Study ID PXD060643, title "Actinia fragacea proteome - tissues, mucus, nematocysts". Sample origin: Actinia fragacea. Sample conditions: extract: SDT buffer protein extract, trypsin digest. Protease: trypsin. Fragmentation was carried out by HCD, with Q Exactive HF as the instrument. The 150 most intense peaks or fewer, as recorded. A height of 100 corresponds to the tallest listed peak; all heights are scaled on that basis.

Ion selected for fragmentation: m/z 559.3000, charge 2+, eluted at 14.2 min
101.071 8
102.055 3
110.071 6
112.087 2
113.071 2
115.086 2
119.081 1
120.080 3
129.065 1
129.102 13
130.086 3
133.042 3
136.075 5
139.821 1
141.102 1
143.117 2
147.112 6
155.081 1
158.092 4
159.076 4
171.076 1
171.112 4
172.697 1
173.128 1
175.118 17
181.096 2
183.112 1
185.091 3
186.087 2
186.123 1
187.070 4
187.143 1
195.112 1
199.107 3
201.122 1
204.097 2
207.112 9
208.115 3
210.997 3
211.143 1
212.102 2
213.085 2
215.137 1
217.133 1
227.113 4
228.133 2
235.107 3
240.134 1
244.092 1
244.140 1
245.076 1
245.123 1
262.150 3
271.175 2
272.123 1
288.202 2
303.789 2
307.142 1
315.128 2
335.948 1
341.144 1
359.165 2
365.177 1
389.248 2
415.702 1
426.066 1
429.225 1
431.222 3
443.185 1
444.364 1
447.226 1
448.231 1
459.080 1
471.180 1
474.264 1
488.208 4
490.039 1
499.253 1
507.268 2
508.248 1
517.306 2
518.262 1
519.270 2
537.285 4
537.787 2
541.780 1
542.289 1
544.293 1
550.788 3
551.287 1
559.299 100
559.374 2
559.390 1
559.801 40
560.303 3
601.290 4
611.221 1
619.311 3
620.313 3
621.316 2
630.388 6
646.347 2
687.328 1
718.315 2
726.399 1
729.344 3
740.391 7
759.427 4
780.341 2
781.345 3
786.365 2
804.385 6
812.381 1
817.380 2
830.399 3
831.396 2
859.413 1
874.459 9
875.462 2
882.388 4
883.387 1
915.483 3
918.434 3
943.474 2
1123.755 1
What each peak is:
y1 +R	175.118
y2 +I	288.202
y3 +T	389.248
y4 +Q	517.306
y5 +I	630.388
y6 +E	759.427
y7 +D	874.459
b2 +SR	244.140
b3 +D	359.165
b4 +E	488.208
b5 +I	601.290
b6 +Q	729.344
b6++	365.177
b7 +T	830.399
b7++	415.702
b8 +I	943.474
y1-NH3	158.092
y2-NH3	271.175
y8-NH3++	507.268
b2-NH3	227.113
b4-NH3	471.180
b7-H2O	812.381
a8	915.483
p-NH3++	550.788
p++	559.299
Q immonium	101.071
E immonium	102.055
R-NH3 immonium	112.087
p-NH3++ iso1	551.287
p++ iso1	559.801
p++ iso2	560.303
b7 iso1	831.396
y7 iso1	875.462
Matches: {"SRDEIQTIR": 0.99}
Mods: none | Formula: C45H80N16O17 | Calculated mass: 1116.5887 Da | Precursor mass error: -2.9 ppm | Matched intensity: 54% | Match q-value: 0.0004 | Order taken from the database: S1-R2